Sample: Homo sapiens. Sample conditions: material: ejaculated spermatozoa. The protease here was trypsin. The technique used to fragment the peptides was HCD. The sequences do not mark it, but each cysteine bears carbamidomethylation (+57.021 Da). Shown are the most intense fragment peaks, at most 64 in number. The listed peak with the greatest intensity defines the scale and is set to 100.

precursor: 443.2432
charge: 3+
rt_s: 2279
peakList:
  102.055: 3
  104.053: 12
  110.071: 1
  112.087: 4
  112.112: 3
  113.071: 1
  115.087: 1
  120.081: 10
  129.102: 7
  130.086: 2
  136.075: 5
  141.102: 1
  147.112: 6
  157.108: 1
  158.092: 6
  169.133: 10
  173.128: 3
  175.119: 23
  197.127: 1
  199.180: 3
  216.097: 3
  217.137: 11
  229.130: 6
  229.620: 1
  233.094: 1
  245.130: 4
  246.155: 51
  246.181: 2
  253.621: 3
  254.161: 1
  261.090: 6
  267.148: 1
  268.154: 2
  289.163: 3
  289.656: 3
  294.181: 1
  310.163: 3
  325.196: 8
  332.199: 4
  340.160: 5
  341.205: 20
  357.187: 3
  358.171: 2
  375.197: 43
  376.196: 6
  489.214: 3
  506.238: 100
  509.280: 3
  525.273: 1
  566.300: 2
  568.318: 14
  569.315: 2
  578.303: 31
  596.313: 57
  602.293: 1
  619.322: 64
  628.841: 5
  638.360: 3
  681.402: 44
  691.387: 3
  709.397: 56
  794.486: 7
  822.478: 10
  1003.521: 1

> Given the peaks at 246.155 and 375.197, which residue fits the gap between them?
That is a gap of 129.042, so it matches glutamate (E) (residue mass 129.043).

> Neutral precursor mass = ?
Evaluating 3 × (m/z − 1.00728) gives 1326.708 Da.

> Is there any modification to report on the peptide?
No modification to report.

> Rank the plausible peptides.
APRPSSILMEAR
P(correct): 0.99

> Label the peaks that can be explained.
mz,ion
175.119,y1
246.155,y2
375.197,y3
506.238,y4
253.621,y4++
619.322,y5
310.163,y5++
1003.521,y9
628.841,y11++
325.196,b3
509.280,b5
596.313,b6
709.397,b7
822.478,b8
157.108,y1-H2O
158.092,y1-NH3
229.130,y2-NH3
357.187,y3-H2O
358.171,y3-NH3
489.214,y4-NH3
602.293,y5-NH3
578.303,b6-H2O
289.656,b6-H2O++
691.387,b7-H2O
141.102,a2
568.318,a6
681.402,a7
794.486,a8
217.137,internal-LM-CO
233.094,internal-ME-CO
245.130,internal-LM
254.161,internal-PR
261.090,internal-ME
525.273,internal-PRPSS
638.360,internal-PRPSSI
102.055,immonium E
104.053,immonium M
112.087,immonium R-NH3

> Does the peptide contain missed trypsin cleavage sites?
There are none.

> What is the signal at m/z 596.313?
m/z 596.313 is due to b6, that is, the first 6 residues (APRPSS), charge 1+.